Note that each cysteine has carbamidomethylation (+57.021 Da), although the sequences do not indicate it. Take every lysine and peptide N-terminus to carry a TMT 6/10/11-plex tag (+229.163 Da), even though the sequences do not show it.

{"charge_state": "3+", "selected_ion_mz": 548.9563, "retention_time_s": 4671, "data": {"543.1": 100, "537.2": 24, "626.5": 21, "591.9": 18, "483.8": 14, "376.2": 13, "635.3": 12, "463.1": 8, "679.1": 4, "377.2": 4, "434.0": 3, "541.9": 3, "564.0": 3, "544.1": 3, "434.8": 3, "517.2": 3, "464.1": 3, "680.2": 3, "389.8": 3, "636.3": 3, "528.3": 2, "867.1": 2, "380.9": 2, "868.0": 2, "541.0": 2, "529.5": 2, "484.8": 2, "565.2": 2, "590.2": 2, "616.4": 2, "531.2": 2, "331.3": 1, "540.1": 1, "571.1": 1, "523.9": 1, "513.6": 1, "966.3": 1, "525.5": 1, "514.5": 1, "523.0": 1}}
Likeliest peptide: MYDEVVDTSK
Posterior probability: 0.99
Mods: only the fixed ones
Formula: C66[13C]8H119N13[15N]2O24S
Calculated monoisotopic mass: 1643.8482 Da
Bond coverage: 5 of 9
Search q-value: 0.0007
Protein's organism: Mus musculus
Order not shown by the fragments: M1-V5
Matched peaks: y1 at 376.2 | y1+i at 377.2 | y5^2 at 389.8 | b5^2 at 434.0 | y2 at 463.1 | y2+i at 464.1 | b6^2 at 483.8 | b7^2 at 541.0 | prec-H2O^3 at 543.1 | y3 at 564.0 | b8^2 at 591.9 | b9-H2O^2 or b9-NH3^2 at 626.5 | b9^2 at 635.3 | y4 at 679.1 | b5 at 867.1 | b6 at 966.3

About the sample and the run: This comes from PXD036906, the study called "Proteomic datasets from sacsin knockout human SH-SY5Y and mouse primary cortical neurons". Organism(s): Mus musculus. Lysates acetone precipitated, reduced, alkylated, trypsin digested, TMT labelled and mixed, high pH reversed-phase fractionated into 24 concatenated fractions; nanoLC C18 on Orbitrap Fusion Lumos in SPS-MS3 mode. Protein digestion was performed with trypsin. The fragmentation method was CID. Fragment m/z values are accurate only to about 0.5.